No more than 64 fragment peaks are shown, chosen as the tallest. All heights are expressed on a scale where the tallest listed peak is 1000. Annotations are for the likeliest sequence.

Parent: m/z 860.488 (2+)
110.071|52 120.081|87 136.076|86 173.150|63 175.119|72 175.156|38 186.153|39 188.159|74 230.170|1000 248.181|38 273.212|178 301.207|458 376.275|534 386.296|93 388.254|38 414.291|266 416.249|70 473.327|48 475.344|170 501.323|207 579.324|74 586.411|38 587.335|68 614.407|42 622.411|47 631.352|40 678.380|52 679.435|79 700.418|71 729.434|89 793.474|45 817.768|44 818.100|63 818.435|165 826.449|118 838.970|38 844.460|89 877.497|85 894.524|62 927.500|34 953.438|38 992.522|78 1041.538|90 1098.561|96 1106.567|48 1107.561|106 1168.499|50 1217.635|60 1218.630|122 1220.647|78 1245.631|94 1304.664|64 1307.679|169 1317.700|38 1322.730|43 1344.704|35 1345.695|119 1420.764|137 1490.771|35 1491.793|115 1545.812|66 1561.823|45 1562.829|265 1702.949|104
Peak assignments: 376.275 y(1) +K[TMT6plex], 475.344 y(2) +V, 622.411 y(3) +F, 679.435 y(4) +G, 793.474 y(5) +N, 894.524 y(6) +T, 1106.567 y(8) +DD[Dehydrated], 301.207 b(1) +[TMT6plex]-A, 414.291 b(2) +L, 501.323 b(3) +S, 614.407 b(4) +L, 729.434 b(5) +D, 826.449 b(6) +D[Dehydrated], 927.500 b(7) +T, 1041.538 b(8) +N, 1098.561 b(9) +G, 1245.631 b(10) +F, 1344.704 b(11) +V, 877.497 y(6)-NH3, 273.212 a(1), 386.296 a(2), 473.327 a(3), 586.411 a(4), 1217.635 a(10), 120.081 immonium F, 230.170 whole tag
Proposed peptide: [TMT6plex]-ALSLDD[Dehydrated]TNGFVK[TMT6plex]
How sure: strong, 85%
Other contenders: anything else [very weak, 15%]
Calculated monoisotopic mass: 1718.9609 Da
Explained intensity: 58%
Cleavages seen: 11 of 11
Neutral mass: 1718.961 Da

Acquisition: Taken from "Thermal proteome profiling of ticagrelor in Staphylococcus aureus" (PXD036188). The biological source of the sample is Staphylococcus aureus. Sample details: tmt mix: ticagrelor doses and temperatures (2D thermal proteome profiling). Protease for the digest: trypsin. Instrument | Q Exactive.